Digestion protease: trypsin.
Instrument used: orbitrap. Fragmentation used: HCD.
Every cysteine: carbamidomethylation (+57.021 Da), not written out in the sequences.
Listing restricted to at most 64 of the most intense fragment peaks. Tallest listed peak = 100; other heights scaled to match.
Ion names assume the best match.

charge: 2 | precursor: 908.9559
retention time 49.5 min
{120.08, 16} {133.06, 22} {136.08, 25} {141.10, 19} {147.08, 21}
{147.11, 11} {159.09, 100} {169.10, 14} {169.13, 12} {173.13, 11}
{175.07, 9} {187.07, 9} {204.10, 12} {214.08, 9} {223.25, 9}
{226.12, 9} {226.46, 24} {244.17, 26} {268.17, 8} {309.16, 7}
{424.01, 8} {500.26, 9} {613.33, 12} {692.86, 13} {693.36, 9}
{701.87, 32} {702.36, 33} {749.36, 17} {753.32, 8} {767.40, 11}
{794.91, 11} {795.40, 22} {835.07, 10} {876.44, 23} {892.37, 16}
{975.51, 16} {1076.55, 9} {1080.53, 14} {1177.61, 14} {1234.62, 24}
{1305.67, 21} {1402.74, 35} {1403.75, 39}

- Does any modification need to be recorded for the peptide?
  No modifications to list.

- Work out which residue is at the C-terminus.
  K, lysine.

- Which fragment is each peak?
  y1+ +K 147.11; y2+ +P 244.17; y7+ 876.44; y8+ +V 975.51; y9+ +T 1076.55; y10+ +T 1177.61; y11+ +G 1234.62; y12+ +A 1305.67; y13+ +P 1402.74; y13++ 701.87; y14++ +W 794.91; y13-H2O++ 692.86; y13-NH3++ 693.36; internal PA-CO 141.10; internal PA 169.10; internal QP 226.12; imm F 120.08; imm W 159.09; y13++ isotope 702.36; y13+ isotope 1403.75

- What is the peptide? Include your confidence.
  LDWPAGTTVFEIDQPK
Assignment confidence: firm, 99%

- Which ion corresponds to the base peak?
  Peak at m/z 159.09, assigned imm W: the immonium ion of tryptophan.

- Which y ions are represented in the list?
  y1, y2, y7, y8, y9, y10, y11, y12, y13 and y14.

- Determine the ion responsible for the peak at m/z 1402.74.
  Identity of m/z 1402.74: y13+ - the last 13 residues (PAGTTVFEIDQPK), charge 1+.

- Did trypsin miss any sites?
  Missed cleavages: none.